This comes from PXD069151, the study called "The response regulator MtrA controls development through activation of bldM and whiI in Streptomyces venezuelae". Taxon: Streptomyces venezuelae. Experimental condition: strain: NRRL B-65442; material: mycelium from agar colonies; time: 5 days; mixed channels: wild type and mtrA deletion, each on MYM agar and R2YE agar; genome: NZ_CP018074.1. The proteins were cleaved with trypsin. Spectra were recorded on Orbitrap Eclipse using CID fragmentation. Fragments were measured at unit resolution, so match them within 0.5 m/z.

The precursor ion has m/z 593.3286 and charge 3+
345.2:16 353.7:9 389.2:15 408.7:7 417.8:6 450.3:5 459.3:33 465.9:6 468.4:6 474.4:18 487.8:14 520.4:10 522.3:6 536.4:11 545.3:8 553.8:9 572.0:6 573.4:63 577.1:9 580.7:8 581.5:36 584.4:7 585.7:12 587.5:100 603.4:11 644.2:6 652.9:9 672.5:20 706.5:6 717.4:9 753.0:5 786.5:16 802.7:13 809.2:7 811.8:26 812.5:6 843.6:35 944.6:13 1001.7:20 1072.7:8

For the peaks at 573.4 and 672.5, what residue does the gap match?
The gap is 99.1, which matches valine (V), residue mass 99.1.

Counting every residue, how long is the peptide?
15 residues.

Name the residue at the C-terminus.
Arginine, written R.

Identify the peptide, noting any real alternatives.
1. SK(+304.21)GEAGTGNVVEAVR [0.98]

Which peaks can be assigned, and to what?
| m/z | ion |
|---|---|
| 345.2 | y3 |
| 474.4 | y4 |
| 573.4 | y5 |
| 672.5 | y6 |
| 786.5 | y7 |
| 843.6 | y8 |
| 944.6 | y9 |
| 1001.7 | y10 |
| 1072.7 | y11 |
| 520.4 | b2 |
| 706.5 | b4 |
| 353.7 | b4++ |
| 389.2 | b5++ |
| 417.8 | b6++ |
| 468.4 | b7++ |
| 553.8 | b9++ |
| 603.4 | b10++ |
| 652.9 | b11++ |
| 717.4 | b12++ |
| 753.0 | b13++ |
| 802.7 | b14++ |
| 459.3 | b7-H2O++ |
| 487.8 | b8-H2O++ |
| 587.5 | prec-H2O+++ |